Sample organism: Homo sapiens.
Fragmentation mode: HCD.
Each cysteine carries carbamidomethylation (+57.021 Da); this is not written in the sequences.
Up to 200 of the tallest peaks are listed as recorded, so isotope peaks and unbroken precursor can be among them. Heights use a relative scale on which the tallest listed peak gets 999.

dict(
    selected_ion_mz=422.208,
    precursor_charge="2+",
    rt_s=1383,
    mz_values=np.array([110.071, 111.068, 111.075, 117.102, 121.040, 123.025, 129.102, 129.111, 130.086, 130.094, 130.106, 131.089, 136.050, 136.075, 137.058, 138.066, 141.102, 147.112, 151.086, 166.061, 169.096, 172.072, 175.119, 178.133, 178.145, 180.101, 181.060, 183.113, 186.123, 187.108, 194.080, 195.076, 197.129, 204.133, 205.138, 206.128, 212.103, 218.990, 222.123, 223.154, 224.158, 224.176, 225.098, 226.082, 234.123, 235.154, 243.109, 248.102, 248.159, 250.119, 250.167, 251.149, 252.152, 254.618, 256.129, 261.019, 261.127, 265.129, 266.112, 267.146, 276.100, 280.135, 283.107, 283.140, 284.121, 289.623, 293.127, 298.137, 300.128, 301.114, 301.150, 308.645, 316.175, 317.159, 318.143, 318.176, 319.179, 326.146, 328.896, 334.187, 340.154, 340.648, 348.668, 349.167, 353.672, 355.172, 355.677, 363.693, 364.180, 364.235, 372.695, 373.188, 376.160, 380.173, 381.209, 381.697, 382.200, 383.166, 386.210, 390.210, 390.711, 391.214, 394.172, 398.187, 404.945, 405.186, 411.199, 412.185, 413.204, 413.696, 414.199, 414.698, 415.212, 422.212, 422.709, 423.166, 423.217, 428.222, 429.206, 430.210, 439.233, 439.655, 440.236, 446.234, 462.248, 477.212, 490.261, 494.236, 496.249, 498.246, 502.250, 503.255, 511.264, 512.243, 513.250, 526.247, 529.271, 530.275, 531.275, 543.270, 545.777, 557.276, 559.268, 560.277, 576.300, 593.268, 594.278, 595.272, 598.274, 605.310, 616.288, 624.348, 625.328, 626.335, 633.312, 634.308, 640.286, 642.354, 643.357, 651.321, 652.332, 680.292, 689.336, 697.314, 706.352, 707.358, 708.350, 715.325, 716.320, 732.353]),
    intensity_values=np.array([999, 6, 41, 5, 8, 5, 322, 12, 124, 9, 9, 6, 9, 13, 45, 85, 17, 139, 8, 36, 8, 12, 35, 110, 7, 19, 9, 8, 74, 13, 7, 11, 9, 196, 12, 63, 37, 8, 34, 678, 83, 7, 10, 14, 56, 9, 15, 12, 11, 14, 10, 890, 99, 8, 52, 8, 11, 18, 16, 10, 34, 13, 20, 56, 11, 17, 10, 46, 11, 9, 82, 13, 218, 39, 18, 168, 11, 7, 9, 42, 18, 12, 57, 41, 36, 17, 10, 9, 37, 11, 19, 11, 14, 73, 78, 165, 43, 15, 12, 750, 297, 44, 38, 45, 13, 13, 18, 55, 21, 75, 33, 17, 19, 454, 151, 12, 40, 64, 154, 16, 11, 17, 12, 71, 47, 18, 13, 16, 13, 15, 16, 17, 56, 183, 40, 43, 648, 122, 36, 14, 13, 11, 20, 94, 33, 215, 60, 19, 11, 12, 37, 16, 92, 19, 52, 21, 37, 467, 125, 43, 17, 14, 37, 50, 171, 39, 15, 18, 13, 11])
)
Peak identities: 147.112 y1 +K, 204.133 y2 +G, 318.176 y3 +N, 446.234 y4 +Q, 593.268 y5 +M(+15.99), 706.352 y6 +L, 251.149 b2 +HL, 398.187 b3 +M(+15.99), 526.247 b4 +Q, 640.286 b5 +N, 129.102 y1-H2O, 130.086 y1-NH3, 186.123 y2-H2O, 187.108 y2-NH3, 301.150 y3-NH3, 428.222 y4-H2O, 429.206 y4-NH3, 529.271 y5-CH4SO, 642.354 y6-CH4SO, 334.187 b3-CH4SO, 380.173 b3-H2O, 254.618 b4-H2O²⁺, 633.312 b6-CH4SO, 340.154 b6-H2O²⁺, 223.154 a2, 498.246 a4, 390.210 prec-CH4SO²⁺, 413.204 prec-H2O²⁺, 413.696 prec-NH3²⁺, 422.212 prec²⁺, 172.072 internal NG, 243.109 internal QN, 261.127 internal LM(+15.99), 276.100 internal M(+15.99)Q, 300.128 internal QNG, 110.071 imm(H), 111.075 imm(H) 13C, 131.089 y1-NH3 13C, 205.138 y2 13C, 224.158 a2 13C, 252.152 b2 13C, 319.179 y3 13C, 390.711 prec-CH4SO²⁺ 13C, 391.214 prec-CH4SO²⁺ 13C2, 414.199 prec-NH3²⁺ 13C, 414.698 prec-NH3²⁺ 13C2, 430.210 y4-NH3 13C, 530.275 y5-CH4SO 13C, 531.275 y5-CH4SO 13C2, 643.357 y6-CH4SO 13C, 707.358 y6 13C
Match: HLM(+15.99)QNGK
Reliability: 0.99
Modified residues: oxidation on M3; Elemental formula: C34H58N12O11S; Theoretical neutral mass: 842.4069 Da; Residues whose order the peaks leave open: none